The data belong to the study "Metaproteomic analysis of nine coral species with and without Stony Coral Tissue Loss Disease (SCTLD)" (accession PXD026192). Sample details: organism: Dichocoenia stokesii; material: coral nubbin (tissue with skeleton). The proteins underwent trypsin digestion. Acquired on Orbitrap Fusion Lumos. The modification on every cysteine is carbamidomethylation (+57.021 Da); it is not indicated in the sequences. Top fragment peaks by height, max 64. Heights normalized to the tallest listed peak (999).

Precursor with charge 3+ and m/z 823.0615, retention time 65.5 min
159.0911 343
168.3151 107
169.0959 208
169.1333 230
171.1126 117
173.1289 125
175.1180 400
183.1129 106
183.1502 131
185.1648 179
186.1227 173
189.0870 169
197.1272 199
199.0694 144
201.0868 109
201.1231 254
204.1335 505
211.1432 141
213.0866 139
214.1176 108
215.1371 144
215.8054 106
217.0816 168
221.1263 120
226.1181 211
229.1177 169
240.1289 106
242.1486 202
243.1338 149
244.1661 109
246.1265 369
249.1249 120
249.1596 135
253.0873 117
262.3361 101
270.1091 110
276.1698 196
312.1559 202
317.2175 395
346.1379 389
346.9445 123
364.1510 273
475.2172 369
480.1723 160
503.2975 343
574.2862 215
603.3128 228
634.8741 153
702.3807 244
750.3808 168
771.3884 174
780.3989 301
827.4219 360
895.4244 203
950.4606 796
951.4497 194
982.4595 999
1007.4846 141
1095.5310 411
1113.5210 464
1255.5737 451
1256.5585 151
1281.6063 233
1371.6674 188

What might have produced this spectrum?
DTFFKPVDYVCISDNYWLGK [almost certain]

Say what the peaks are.
159.09 [imm W], 169.13 [internal PV-CO], 171.11 [internal LG], 173.13 [internal IS-CO], 183.11 [internal IS-H2O], 186.12 [y2-H2O], 189.09 [a2], 197.13 [internal PV], 199.07 [b2-H2O], 201.12 [internal IS], 204.13 [y2], 217.08 [b2], 221.13 [internal TF-CO], 249.12 [internal TF], 276.17 [internal FK], 312.16 [internal PVD], 317.22 [y3], 346.14 [b3-H2O], 364.15 [b3], 475.22 [internal PVDY], 480.17 [internal SDNY], 503.30 [y4], 574.29 [internal PVDYV], 780.40 [y6], 895.42 [y7], 950.46 [b8], 982.46 [y8], 1095.53 [y9], 1113.52 [b9], 1255.57 [y10]

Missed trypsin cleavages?
It has none.